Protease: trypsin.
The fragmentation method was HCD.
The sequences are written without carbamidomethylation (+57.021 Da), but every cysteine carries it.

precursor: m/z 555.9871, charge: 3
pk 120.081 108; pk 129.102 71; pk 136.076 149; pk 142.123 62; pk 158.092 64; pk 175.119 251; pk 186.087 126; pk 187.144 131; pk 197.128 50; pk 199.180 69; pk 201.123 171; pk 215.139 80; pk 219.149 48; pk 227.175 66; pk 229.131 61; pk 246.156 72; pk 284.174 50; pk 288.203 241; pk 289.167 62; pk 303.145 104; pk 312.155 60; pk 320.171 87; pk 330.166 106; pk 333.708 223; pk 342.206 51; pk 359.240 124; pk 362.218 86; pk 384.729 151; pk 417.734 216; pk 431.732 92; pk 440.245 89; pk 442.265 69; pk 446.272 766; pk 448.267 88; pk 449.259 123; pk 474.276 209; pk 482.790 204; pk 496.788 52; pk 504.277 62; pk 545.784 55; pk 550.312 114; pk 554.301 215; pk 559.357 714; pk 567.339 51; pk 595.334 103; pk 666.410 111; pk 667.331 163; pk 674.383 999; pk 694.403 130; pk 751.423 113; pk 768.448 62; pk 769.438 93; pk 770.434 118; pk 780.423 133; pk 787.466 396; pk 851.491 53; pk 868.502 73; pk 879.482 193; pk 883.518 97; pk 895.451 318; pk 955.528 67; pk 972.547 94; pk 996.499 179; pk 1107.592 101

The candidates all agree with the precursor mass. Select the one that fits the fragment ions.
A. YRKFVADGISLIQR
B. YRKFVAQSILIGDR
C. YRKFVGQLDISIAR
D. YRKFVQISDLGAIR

Option: C; peptide: YRKFVGQLDISIAR. b and y ions matched in the spectrum: 6 for A, 6 for B, 18 for C and 8 for D.

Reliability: 0.99
Assignments: y6 (674.383), y4 (446.272), y5 (559.357), y7 (787.466), y1 (175.119), b9++ (554.301), b7 (879.482), internal IS (201.123), imm(Y) (136.076), b5 (694.403), internal GQ (186.087), y3 (359.240), y8-H2O++ (449.259), y7-NH3 (770.434), prec-NH3+++ (550.312), b6 (751.423), a5 (666.410), imm(F) (120.081), b2-NH3 (303.145), b4 (595.334), b9 (1107.592), y9 (972.547), b7-NH3++ (431.732), b7++ (440.245), b3 (448.267), b2 (320.171), y2 (246.156), y9-NH3 (955.528), y1-NH3 (158.092), b4-H2O++ (289.167), y2-NH3 (229.131), b9-NH3++ (545.784), a7 (851.491), b8++ (496.788), a4 (567.339)